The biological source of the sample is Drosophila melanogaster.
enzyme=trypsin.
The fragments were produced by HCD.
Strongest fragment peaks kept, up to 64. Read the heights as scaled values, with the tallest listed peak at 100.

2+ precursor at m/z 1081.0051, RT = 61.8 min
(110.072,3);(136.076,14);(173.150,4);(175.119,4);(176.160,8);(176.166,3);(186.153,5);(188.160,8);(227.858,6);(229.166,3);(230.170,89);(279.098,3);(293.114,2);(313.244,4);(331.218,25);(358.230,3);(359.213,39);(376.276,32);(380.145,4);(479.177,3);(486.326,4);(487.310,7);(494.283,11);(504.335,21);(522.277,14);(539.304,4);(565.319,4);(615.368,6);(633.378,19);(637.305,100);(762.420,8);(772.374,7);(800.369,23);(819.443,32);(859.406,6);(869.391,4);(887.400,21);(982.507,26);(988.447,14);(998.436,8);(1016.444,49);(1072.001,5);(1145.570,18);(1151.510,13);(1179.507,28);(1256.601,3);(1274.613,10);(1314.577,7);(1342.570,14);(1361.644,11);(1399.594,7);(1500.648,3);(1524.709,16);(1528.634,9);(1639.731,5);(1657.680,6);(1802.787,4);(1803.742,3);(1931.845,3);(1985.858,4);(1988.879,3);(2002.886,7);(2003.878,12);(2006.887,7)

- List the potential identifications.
  [+229.1629]-EYDYSEYYGQ[+0.9840]EQK[+229.1629] [very strong, 99%]

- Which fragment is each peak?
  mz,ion
136.076,immonium Y
230.170,intact tag
279.098,internal YD
293.114,internal EY
331.218,a1+
359.213,b1+
376.276,y1+
380.145,internal YSE
479.177,internal YGQ[+0.9840]E
486.326,y2-H2O+
487.310,y2-NH3+
494.283,a2+
504.335,y2+
522.277,b2+
615.368,y3-H2O+
633.378,y3+
637.305,b3+
762.420,y4+
772.374,a4+
800.369,b4+
819.443,y5+
859.406,a5+
869.391,b5-H2O+
887.400,b5+
982.507,y6+
988.447,a6+
998.436,b6-H2O+
1016.444,b6+
1072.001,precursor-H2O++
1145.570,y7+
1151.510,a7+
1179.507,b7+
1256.601,y8-H2O+
1274.613,y8+
1314.577,a8+
1342.570,b8+
1361.644,y9+
1399.594,b9+
1500.648,a10+
1524.709,y10+
1528.634,b10+
1639.731,y11+
1657.680,b11+
1802.787,y12+

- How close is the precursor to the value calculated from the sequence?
  The calculated m/z comes out at 1081.0043, for an error of +0.7 ppm.

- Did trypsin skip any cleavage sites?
  No, none.